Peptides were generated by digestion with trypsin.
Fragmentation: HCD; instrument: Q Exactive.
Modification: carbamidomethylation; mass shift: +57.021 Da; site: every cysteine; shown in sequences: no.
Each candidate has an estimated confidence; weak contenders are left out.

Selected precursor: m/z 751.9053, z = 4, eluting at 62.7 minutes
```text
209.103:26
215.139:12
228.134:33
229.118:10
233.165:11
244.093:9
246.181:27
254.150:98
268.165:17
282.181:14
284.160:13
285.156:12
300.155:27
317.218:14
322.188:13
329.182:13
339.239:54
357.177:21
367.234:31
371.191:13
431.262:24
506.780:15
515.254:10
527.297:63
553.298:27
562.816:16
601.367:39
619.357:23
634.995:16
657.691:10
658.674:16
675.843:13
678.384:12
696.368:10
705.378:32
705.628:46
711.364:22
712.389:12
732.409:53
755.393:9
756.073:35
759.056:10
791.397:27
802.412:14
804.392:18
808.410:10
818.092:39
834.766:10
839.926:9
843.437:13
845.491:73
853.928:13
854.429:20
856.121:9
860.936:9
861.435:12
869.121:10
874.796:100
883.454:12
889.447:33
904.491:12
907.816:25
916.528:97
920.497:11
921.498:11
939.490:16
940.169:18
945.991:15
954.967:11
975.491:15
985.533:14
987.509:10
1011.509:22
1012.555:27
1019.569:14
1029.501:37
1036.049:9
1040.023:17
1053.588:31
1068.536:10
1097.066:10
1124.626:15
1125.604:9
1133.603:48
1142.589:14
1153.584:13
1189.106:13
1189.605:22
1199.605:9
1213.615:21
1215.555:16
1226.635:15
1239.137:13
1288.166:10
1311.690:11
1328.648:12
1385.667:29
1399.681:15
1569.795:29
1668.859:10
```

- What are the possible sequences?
  #1 SVPVGLGEPVFDRLDADIAHALMGINAVK (99%)

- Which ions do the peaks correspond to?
  internal GLG 228.13 | y2 246.18 | internal PVG 254.15 | b3 284.16 | internal GIN 285.16 | internal LGE 300.16 | y3 317.22 | internal IAH 322.19 | internal GLGE 357.18 | internal PVGL 367.23 | internal ADIA 371.19 | y4 431.26 | y10 2+ 527.30 | internal PVGLGE 553.30 | y11 2+ 562.82 | y6 601.37 | y12 2+ 619.36 | y27 4+ 705.38 | y27 4+ isotope 705.63 | y14 2+ 712.39 | y7 732.41 | y21 3+ 756.07 | y23 3+ 818.09 | y8 845.49 | y25 3+ 874.80 | y17 2+ 904.49 | y26 3+ 907.82 | y9 916.53 | y27 3+ 940.17 | y10 1053.59 | y11 1124.63 | y21 2+ 1133.60 | y22-NH3 2+ 1189.61 | y23 2+ 1226.64 | y25 2+ 1311.69